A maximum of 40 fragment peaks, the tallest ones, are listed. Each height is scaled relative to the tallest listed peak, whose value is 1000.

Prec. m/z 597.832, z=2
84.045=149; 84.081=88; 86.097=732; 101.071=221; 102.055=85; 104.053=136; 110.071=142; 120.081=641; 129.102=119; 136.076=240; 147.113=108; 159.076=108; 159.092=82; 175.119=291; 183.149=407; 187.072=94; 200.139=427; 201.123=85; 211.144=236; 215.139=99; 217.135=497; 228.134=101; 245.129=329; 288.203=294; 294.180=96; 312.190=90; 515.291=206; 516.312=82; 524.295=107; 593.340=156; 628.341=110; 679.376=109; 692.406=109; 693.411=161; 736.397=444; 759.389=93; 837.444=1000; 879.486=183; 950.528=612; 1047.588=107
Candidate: FPLTGYVELR
Assignment confidence: secure, 99%
Monoisotopic mass: 1193.6445 Da | Intensity explained: 74% | Backbone bonds with an ion: 8 of 9 | From protein: NADH dehydrogenase [ubiquinone] iron-sulfur protein 3, mitochondrial (Ndufs3, Q9DCT2) | Residues: 201-210 | Species: Mus musculus | Cleavage: one end was not made by the enzyme | Residues the ladder does not order: V7-E8
Assignments: imm. E-H2O 84.045, imm. L/I 86.097, imm. E 102.055, imm. F 120.081, imm. Y 136.076, int. TG 159.076, y1 175.119, int. PL-CO 183.149, int. PL 211.144, int. LT 215.139, a2 217.135, b2 245.129, y2 288.203, int. PLT-H2O 294.180, int. PLT 312.190, y9-H2O++ 515.291, y4 516.312, y9++ 524.295, y5 679.376, y6 736.397, y7 837.444, y8 950.528, y9 1047.588

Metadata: The sample analysed here came from Mus musculus. Recorded for this sample: genotype: wild type. Enzyme used for proteolysis: trypsin. These are HCD spectra acquired on Q Exactive Plus.